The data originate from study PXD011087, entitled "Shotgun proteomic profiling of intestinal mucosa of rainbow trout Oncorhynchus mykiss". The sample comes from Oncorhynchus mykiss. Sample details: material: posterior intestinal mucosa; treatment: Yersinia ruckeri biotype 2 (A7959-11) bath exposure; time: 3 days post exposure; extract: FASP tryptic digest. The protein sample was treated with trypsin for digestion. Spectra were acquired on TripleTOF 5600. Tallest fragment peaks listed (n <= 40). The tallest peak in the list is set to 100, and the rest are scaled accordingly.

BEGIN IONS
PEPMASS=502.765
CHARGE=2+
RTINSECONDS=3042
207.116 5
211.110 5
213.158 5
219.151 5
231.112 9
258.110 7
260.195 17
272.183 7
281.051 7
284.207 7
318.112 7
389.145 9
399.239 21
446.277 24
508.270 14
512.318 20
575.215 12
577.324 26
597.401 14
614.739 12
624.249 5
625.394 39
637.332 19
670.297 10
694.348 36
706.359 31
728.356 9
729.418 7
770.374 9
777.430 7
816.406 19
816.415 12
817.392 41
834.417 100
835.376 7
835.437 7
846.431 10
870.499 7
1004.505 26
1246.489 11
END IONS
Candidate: AVQEMWLK
Match probability: 99%
Chemical formula: C46H73N11O12S; Share of listed intensity explained: 40%; Protein match: Enoyl-CoA delta isomerase 1, mitochondrial (eci1, A0A8K9Y5P0); Organism: Oncorhynchus mykiss; Neutral mass: 1003.515 Da
Matched peaks: y2 = 260.195, y3 = 446.277, y4 = 577.324, y5 = 706.359, y6-H2O = 816.406, y6-NH3 = 817.392, y6 = 834.417